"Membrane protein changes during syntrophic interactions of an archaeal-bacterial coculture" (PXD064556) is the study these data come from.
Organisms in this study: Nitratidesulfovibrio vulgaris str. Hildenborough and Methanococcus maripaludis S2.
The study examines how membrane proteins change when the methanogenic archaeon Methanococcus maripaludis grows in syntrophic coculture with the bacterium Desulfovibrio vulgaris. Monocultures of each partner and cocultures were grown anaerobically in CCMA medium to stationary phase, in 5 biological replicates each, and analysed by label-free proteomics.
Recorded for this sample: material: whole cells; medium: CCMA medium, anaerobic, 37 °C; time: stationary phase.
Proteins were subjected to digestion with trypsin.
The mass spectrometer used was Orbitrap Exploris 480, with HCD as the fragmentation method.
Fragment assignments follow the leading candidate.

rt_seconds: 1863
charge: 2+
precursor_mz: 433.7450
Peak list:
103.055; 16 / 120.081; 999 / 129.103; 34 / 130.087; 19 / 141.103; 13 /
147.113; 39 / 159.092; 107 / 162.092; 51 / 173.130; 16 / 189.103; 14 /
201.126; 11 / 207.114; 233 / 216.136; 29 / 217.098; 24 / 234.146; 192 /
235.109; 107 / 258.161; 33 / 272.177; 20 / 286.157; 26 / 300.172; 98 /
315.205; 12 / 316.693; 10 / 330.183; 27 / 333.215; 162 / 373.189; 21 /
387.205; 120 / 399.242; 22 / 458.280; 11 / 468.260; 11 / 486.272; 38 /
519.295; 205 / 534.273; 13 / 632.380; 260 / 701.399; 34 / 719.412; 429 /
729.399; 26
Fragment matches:
147.113	y1 +K
234.146	y2 +S
333.215	y3 +V
519.295	y4 +W
632.380	y5 +L
316.693	y5++
719.412	y6 +S
235.109	b2 +FS
534.273	b4 +LW
129.103	y1-H2O
130.087	y1-NH3
216.136	y2-H2O
315.205	y3-H2O
701.399	y6-H2O
217.098	b2-H2O
330.183	b3-H2O
207.114	a2
173.130	int SL-CO
201.126	int SL
258.161	int WV-CO
272.177	int LW-CO
286.157	int WV
300.172	int LW
373.189	int WVS
387.205	int SLW
399.242	int LWV
486.272	int SLWV
120.081	imm. F
159.092	imm. W
Candidate: FSLWVSK
Conf.: very strong
Runners-up: nothing close
Chemical formula: C43H63N9O10
Theoretical neutral mass: 865.4698 Da
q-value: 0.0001
Protein: UspA domain-containing protein (DVU_0742, Q72E37)
Position in protein: 272-278
Neutral mass: 865.475 Da
Residues whose order the peaks leave open: none